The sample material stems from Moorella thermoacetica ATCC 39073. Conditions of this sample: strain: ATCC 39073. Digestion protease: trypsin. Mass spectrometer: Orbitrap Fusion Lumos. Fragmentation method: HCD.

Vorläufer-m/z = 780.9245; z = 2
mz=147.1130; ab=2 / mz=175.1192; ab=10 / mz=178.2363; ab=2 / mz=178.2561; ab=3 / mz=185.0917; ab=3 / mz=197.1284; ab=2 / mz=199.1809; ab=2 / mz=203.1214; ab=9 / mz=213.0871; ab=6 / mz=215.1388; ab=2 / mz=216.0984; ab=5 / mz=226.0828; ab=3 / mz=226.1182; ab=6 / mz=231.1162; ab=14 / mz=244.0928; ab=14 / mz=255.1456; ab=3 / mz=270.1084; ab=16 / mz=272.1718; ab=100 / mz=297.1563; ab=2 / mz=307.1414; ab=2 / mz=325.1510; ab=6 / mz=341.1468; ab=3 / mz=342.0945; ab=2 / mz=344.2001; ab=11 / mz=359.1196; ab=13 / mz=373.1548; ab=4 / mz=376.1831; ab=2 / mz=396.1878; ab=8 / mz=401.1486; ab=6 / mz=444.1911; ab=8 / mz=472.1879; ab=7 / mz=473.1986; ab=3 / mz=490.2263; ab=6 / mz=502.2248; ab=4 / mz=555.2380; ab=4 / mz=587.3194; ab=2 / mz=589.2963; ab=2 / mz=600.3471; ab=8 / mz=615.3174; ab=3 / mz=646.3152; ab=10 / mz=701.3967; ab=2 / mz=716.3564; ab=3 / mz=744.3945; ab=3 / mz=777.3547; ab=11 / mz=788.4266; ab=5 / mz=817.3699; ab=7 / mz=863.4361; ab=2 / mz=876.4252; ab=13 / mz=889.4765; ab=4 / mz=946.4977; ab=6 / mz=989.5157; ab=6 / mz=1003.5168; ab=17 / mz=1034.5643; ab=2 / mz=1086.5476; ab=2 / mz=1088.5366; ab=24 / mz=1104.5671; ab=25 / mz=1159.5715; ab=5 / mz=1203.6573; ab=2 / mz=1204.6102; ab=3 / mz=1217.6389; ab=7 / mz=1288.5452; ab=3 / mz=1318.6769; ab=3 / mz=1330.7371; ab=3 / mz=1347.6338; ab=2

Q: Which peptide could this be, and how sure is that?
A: MVLLTGGTSTPSALGR
P(correct): 99%

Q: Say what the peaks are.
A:
| m/z | ion |
|---|---|
| 175.1192 | y1 |
| 203.1214 | a2 |
| 216.0984 | TGG internal |
| 231.1162 | b2 |
| 344.2001 | b3 |
| 600.3471 | y6 |
| 701.3967 | y7 |
| 788.4266 | y8 |
| 889.4765 | y9 |
| 946.4977 | y10 |
| 1003.5168 | y11 |
| 1086.5476 | y12-H2O |
| 1104.5671 | y12 |
| 1217.6389 | y13 |
| 1330.7371 | y14 |
Probable second peptide in the scan: NEDITIVMGVNNDK, charge 2, m/z 781.38; its peaks: y1 147.1130, b2 244.0928, b3 359.1196, y3 376.1831, y4 490.2263, y5 589.2963, y6 646.3152, y7 777.3547, y8 876.4252, y9 989.5157, y12 1318.6769